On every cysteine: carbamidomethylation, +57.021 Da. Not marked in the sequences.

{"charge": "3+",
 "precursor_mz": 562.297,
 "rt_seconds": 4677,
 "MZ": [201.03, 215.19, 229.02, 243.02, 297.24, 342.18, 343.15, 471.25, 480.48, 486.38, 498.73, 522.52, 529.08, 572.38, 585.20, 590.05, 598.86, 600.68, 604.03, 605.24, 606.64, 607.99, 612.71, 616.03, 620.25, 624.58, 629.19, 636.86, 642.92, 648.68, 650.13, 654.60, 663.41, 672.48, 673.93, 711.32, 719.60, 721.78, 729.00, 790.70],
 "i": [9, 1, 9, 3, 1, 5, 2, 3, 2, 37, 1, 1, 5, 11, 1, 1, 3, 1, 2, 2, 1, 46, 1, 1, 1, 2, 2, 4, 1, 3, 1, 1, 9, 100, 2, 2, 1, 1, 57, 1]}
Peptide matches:
1. DLIEASPAVRLDKEE (90%)
Modifications: none
Monoisotopic mass: 1683.8679 Da
Taxon: Schizosaccharomyces pombe
Observed mass: 1683.869 Da
Residues the ladder does not order: D1-L2, P7-E15
Ions assigned:
201.03	a2
229.02	b2
342.18	b3
471.25	b4
486.38	y13 3+
529.08	y9 2+
572.38	y10 2+
598.86	y11-H2O 2+
607.99	y11 2+
663.41	y12-H2O 2+
672.48	y12 2+
729.00	y13 2+

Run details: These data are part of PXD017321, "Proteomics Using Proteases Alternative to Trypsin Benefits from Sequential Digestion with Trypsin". Species of origin: Schizosaccharomyces pombe OY26. Recorded for this sample: strain: oy26; material: whole cell lysate; extract: in-gel digest with AspN. Digested with Asp-N. MS instrument: LTQ Orbitrap Elite | fragmentation: CID. Fragment masses are of low resolution, good to about 0.5 m/z.